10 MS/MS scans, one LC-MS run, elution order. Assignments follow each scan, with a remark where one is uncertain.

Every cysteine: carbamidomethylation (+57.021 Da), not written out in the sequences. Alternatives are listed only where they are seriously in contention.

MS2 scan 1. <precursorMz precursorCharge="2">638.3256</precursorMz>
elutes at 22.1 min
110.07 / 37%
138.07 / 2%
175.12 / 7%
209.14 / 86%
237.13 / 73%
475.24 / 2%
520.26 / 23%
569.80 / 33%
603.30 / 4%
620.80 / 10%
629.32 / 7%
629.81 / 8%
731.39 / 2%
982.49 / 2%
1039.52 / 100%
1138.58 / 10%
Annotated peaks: 175.12 is y1 +R, 475.24 is y3 +HY, 603.30 is y4 +Q, 731.39 is y5 +K, 982.49 is y8 +GGH, 1039.52 is y9 +G, 520.26 is y9 2+, 1138.58 is y10 +V, 569.80 is y10 2+, 237.13 is b2 +HV, 209.14 is a2, 629.32 is precursor-H2O 2+, 629.81 is precursor-NH3 2+, 110.07 is imm. H
First choice: HVGGGHKQHYR 0.99

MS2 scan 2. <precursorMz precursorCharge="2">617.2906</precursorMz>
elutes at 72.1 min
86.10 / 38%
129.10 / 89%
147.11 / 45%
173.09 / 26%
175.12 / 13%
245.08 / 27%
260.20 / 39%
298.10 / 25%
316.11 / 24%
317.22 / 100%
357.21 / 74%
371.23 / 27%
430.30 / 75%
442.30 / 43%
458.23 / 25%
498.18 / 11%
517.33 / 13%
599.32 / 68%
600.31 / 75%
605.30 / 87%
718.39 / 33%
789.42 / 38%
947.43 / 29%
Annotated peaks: 147.11 is y1 +K, 458.23 is y4 +SSH, 605.30 is y5 +F, 718.39 is y6 +L, 789.42 is y7 +A, 316.11 is b3 +EAD, 129.10 is y1-H2O, 298.10 is b3-H2O, 498.18 is b5-H2O, 173.09 is a2, 86.10 is imm. L/I
First choice: EADEALFSSHK 0.99

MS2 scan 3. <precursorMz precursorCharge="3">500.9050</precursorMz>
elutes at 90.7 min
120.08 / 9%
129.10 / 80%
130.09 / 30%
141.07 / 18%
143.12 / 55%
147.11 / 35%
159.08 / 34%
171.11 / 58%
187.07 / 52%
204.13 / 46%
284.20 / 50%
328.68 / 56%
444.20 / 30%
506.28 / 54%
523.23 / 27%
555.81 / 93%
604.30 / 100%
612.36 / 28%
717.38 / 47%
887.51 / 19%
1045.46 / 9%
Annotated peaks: 147.11 is y1 +K, 204.13 is y2 +G, 1045.46 is y9, 523.23 is y9 2+, 187.07 is b2 +GE, 129.10 is y1-H2O, 130.09 is y1-NH3, 159.08 is a2
First choice: GEVAVMDIHDETGK 0.90

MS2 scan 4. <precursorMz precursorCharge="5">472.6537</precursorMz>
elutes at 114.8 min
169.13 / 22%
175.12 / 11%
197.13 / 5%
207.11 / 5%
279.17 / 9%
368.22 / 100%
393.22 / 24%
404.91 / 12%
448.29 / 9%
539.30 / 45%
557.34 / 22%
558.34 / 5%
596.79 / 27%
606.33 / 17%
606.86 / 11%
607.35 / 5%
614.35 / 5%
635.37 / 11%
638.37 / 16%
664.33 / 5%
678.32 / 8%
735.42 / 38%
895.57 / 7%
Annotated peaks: 175.12 is y1 +R, 539.30 is y4 +NIH, 638.37 is y5 +V, 735.42 is y6 +P, 368.22 is y6 2+, 614.35 is b6, 596.79 is b11 2+, 678.32 is b12 2+ +Y, 169.13 is int. VP-CO, 197.13 is int. VP
First choice: KVADTVKYDGDYVAVPVNIHR 0.90

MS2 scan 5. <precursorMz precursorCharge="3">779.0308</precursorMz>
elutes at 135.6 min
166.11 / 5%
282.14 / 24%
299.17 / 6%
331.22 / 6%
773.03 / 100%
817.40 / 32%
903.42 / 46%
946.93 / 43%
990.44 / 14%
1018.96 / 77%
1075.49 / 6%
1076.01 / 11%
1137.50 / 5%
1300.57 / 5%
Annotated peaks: 331.22 is y2 +RR, 166.11 is y2 2+, 817.40 is y13 2+, 903.42 is y15 2+ +GD, 946.93 is y16 2+ +S, 990.44 is y17 2+ +S, 1018.96 is y18 2+ +G, 1075.49 is y19 2+ +L, 299.17 is b3 +QGL, 282.14 is b3-NH3, 773.03 is precursor-H2O 3+
First choice: QGLGSSGDQQLQAVWCSSDRR 0.90

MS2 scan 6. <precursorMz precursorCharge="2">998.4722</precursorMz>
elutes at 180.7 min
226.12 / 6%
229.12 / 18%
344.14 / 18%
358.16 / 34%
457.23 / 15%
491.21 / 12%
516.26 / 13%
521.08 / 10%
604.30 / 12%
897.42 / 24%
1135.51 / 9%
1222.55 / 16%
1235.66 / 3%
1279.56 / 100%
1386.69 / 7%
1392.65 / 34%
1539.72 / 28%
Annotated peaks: 516.26 is y4, 1135.51 is y9, 1222.55 is y10 +S, 1279.56 is y11 +G, 1392.65 is y12 +I, 1539.72 is y13 +F, 229.12 is b2 +ID, 358.16 is b3 +E, 457.23 is b4 +V, 604.30 is b5 +F, 344.14 is int. DEV, 491.21 is int. DEVF
First choice: IDEVFIGSCMTNIGHFR 0.99

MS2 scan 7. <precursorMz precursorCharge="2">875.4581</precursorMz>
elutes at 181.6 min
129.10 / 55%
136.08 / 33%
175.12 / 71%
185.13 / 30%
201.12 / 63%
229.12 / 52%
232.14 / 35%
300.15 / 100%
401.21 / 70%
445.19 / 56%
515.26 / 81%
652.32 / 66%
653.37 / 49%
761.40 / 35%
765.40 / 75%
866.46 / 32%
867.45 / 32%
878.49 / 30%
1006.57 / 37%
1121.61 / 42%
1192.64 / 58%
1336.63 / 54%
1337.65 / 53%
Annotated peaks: 175.12 is y1 +R, 401.21 is y3 +PE, 515.26 is y4 +N, 652.32 is y5 +H, 765.40 is y6 +L, 878.49 is y7 +L, 1006.57 is y8 +K, 1121.61 is y9 +D, 1192.64 is y10 +A, 653.37 is y11 2+ +L, 761.40 is y13 2+ +TD, 229.12 is b2 +DI, 445.19 is b4 +TD, 201.12 is a2, 866.46 is precursor-H2O 2+, 185.13 is int. LA, 300.15 is int. DLA
First choice: DITDLADKLLHNPER 0.99

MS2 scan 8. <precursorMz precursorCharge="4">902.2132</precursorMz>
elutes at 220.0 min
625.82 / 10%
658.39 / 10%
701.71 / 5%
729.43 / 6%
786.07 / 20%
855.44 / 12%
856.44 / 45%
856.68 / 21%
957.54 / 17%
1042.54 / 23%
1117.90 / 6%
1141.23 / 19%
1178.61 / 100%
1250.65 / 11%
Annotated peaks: 658.39 is y6, 729.43 is y7 +A, 957.54 is y9 +DL, 1178.61 is y22 2+, 786.07 is y22 3+, 855.44 is y24 3+ +AH, 1141.23 is y32 3+, 1042.54 is b10, 1250.65 is b12 +AH, 625.82 is b12 2+
First choice: AIATEEKLADAHPAEDLLSLEGMDKDLAAELAVR 0.60

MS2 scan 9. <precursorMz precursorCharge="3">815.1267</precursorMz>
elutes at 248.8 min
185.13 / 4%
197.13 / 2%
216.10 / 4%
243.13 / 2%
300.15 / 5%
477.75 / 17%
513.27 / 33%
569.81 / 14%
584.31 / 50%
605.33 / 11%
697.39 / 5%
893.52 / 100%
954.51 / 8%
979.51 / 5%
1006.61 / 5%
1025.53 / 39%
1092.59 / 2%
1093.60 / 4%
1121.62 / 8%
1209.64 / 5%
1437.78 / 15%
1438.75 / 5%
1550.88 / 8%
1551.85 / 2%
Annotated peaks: 697.39 is y7, 893.52 is y9 +PV, 1006.61 is y10 +L, 1121.62 is y11 +D, 584.31 is b5, 954.51 is b9, 477.75 is b9 2+, 1025.53 is b10 +A, 513.27 is b10 2+, 569.81 is b11 2+ +I, 1209.64 is b12 +A, 605.33 is b12 2+, 1437.78 is b14 +ID, 1550.88 is b15 +L, 185.13 is int. IA, 197.13 is int. PV, 216.10 is int. SGA, 243.13 is int. IE, 300.15 is int. DIA
First choice: ANRIEDIAAAIAIDLPVLPPSGAR 0.90

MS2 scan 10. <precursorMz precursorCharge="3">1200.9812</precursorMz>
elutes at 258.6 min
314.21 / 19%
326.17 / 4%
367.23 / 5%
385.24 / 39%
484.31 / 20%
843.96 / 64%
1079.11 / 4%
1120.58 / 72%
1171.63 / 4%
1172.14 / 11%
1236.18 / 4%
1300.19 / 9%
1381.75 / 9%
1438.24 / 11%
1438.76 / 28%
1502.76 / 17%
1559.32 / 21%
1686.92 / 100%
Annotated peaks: 1120.58 is y10, 1686.92 is y15, 843.96 is y15 2+, 1171.63 is y22 2+, 1438.24 is y26 2+, 1559.32 is y28 2+ +LE, 314.21 is b3 +TLV, 385.24 is b4 +A, 484.31 is b5 +V, 1502.76 is b14, 367.23 is b4-H2O, 326.17 is int. VPE, 1172.14 is y22 2+ isotope
First choice: TLVAVLENYQQADGSILVPEVLKPYMGGVEVIR 0.90

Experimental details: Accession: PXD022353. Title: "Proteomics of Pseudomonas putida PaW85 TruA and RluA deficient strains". The sample is from Pseudomonas putida KT2440. Protease: trypsin. Analysis was carried out on LTQ Orbitrap XL.